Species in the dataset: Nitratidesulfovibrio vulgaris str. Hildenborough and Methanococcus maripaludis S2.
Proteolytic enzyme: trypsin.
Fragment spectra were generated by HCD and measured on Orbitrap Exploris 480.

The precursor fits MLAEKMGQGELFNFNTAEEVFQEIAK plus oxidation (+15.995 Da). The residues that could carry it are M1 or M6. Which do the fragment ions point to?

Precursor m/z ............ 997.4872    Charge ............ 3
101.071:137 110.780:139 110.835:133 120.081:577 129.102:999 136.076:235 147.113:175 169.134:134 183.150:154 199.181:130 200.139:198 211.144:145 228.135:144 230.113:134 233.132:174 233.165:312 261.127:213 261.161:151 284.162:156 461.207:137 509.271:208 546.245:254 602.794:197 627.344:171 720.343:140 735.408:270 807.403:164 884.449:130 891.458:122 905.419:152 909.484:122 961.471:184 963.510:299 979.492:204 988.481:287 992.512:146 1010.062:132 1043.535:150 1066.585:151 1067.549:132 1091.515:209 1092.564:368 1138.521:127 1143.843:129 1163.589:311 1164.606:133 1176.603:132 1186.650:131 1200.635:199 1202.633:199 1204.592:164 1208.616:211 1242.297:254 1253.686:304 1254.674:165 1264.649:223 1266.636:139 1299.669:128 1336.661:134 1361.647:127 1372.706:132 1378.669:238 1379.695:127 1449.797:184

It sits on M1: M[Oxidation]LAEKMGQGELFNFNTAEEVFQEIAK. The fragment evidence, b2 at 261.127 and b4 at 461.207, agrees with M1 but not with M6.

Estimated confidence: secure, 98%
Identified fragments: y1 147.113, y6 735.408, y8 963.510, y9 1092.564, y10 1163.589, y11 1264.649, y12 1378.669, b2 261.127, b4 461.207, b6 720.343, b8 905.419, b10++ 546.245, b11 1204.592, b11++ 602.794, y1-H2O 129.102, y2-H2O 200.139, y12-NH3 1361.647, a2 233.132, imm Q 101.071, imm F 120.081